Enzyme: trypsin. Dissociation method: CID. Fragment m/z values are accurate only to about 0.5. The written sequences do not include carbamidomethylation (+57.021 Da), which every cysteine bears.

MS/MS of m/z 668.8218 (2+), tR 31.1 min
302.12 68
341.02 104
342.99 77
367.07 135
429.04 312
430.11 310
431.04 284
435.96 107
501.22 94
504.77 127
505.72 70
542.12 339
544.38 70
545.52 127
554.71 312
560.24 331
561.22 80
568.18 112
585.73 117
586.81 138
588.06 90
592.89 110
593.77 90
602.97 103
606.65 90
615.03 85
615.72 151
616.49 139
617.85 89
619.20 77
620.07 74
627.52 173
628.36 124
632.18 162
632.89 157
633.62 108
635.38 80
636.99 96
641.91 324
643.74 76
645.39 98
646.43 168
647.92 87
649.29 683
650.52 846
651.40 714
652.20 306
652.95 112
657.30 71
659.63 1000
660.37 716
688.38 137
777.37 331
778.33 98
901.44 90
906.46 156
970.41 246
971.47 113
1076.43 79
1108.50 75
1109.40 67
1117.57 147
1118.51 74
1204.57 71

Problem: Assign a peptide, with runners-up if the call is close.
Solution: IDTTEKPGQFSN
Posterior probability: 99%

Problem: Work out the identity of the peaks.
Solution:
mz,ion
302.12,a3
367.07,y3
554.71,y10^2+
560.24,b5
561.22,b5 M+1
602.97,b11^2+
649.29,y6
659.63,precursor-18^2+
688.38,b6
777.37,y7
778.33,y7 M+1
906.46,y8
970.41,b9
971.47,b9 M+1
1108.50,y10
1117.57,b10
1118.51,b10 M+1
1204.57,b11

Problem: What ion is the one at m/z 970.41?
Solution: That's b9 at m/z 970.41, in other words the first 9 residues (IDTTEKPGQ), charge 1+.

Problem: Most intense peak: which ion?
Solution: Assignment for m/z 659.63: precursor-18^2+, i.e. the whole peptide after loss of water.

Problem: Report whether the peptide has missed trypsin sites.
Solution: None.

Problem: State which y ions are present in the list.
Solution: y3, y6, y7, y8 and y10.